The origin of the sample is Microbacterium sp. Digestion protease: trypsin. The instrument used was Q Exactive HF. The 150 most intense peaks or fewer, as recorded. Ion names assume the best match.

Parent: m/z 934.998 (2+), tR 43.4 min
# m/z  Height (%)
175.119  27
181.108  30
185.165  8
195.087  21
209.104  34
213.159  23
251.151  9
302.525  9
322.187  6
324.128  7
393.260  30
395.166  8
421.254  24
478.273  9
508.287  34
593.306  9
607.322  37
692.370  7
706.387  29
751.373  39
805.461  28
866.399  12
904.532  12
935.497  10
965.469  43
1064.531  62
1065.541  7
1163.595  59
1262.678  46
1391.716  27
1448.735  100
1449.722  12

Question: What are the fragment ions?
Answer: 175.119 = y1, 508.287 = y4, 751.373 = y6, 866.399 = y7, 965.469 = y8, 1064.531 = y9, 1163.595 = y10, 1262.678 = y11, 1391.716 = y12, 1448.735 = y13, 213.159 = b2, 421.254 = b4, 478.273 = b5, 607.322 = b6, 706.387 = b7, 805.461 = b8, 904.532 = b9, 185.165 = a2, 393.260 = a4, 181.108 = int(AH-CO), 195.087 = int(HG), 209.104 = int(AH), 322.187 = int(IAH), 324.128 = int(HGE), 395.166 = int(AHGE), 1065.541 = y9 M+1

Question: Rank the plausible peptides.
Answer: VIAHGEVVVVDQDYAVR (high, 99%)

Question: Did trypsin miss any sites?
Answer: Zero missed sites.

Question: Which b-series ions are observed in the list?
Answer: b2, b4, b5, b6, b7, b8 and b9.

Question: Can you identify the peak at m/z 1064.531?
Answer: m/z 1064.531 represents y9, namely the last 9 residues (VVDQDYAVR), charge 1+.

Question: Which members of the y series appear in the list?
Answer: y1, y4, y6, y7, y8, y9, y10, y11, y12 and y13.